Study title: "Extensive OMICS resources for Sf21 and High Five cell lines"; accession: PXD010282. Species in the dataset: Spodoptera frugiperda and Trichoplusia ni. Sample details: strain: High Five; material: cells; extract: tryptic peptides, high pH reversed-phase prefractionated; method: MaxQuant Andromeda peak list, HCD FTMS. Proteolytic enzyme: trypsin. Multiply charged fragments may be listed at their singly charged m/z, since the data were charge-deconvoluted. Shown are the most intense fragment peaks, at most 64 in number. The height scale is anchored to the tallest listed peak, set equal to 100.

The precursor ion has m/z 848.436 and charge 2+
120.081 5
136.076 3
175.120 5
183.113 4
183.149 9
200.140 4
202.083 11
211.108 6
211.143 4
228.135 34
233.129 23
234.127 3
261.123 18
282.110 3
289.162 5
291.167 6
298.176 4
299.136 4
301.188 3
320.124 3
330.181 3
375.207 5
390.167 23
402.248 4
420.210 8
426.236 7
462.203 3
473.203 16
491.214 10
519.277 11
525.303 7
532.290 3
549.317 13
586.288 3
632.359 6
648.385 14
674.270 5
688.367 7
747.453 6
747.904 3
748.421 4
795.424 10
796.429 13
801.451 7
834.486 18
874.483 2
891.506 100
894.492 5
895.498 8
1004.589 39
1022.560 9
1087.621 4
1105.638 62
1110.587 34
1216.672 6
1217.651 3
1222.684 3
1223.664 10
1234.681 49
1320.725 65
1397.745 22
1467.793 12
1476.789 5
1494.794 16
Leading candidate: SNPYETIGSVVFLNR
Match probability: 0.99
Close rivals: none
Elemental formula: C76H118N20O24; Calculated monoisotopic mass: 1694.8628 Da; Explained intensity: 64%; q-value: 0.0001; Protein match: Cap-specific mRNA (nucleoside-2'-O-)-methyltransferase 1 (LOC113498702, A0A7E5W1W8); Residues: 297-311; Measured neutral mass: 1694.857 Da
Peak labels:
120.081 5 F immonium
136.076 3 Y immonium
175.120 5 y1
183.113 4 ?
183.149 9 ?
200.140 4 int. LN-CO
202.083 11 b2
211.108 6 ?
211.143 4 ?
228.135 34 int. LN
233.129 23 int. PY-CO
234.127 3 ?
261.123 18 int. PY
282.110 3 b3-NH3
289.162 5 y2
291.167 6 ?
298.176 4 ?
299.136 4 b3
301.188 3 ?
320.124 3 ?
330.181 3 ?
375.207 5 int. FLN
390.167 23 int. PYE
402.248 4 y3
420.210 8 ?
426.236 7 ?
462.203 3 b4
473.203 16 ?
491.214 10 int. PYET
519.277 11 ?
525.303 7 ?
532.290 3 y4-NH3
549.317 13 y4
586.288 3 ?
632.359 6 ?
648.385 14 y5
674.270 5 ?
688.367 7 ?
747.453 6 y6
747.904 3 y13 2+
748.421 4 ?
795.424 10 ?
796.429 13 ?
801.451 7 ?
834.486 18 y7
874.483 2 y8-NH3
891.506 100 y8
894.492 5 ?
895.498 8 ?
1004.589 39 y9
1022.560 9 ?
1087.621 4 y10-H2O
1105.638 62 y10
1110.587 34 ?
1216.672 6 y11-H2O
1217.651 3 y11-NH3
1222.684 3 ?
1223.664 10 ?
1234.681 49 y11
1320.725 65 ?
1397.745 22 y12
1467.793 12 ?
1476.789 5 y13-H2O
1494.794 16 y13